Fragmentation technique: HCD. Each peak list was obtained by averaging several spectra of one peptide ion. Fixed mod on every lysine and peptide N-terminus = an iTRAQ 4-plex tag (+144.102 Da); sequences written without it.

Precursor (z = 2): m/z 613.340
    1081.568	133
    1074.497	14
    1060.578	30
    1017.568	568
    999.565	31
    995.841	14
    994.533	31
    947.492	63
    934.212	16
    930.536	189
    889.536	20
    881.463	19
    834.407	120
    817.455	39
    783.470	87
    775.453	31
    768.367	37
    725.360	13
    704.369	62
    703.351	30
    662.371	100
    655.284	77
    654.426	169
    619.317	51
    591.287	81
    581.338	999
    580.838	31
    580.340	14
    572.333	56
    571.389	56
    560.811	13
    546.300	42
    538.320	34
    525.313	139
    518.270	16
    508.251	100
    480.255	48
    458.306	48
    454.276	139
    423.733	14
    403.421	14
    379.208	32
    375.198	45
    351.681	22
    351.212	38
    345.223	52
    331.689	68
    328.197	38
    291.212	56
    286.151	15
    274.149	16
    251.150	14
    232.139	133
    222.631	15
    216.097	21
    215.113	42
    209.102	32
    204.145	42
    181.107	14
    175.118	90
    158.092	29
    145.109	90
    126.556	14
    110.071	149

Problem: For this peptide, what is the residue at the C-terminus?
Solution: R, that is, arginine.

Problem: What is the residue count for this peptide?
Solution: 9 residues long.

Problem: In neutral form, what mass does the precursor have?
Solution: It comes to 1224.665 Da, via (m/z − 1.00728) × 2.

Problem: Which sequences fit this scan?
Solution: SFEM[+15.9949]LILGR [near certain, 99%]

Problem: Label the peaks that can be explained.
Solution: 175.118 y1; 345.223 y3; 458.306 y4; 571.389 y5; 232.139 b1; 379.208 b2; 508.251 b3; 655.284 b4; 768.367 b5; 994.533 b7; 158.092 y1-17; 215.113 y2-17; 328.197 y3-17; 654.426 y6-64; 783.470 y7-64; 930.536 y8-64; 591.287 b4-64; 704.369 b5-64; 817.455 b6-64; 204.145 a1; 351.212 a2; 480.255 a3; 581.338 precursor-64^2; 145.109 cleaved tag

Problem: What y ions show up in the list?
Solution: y1, y3, y4 and y5.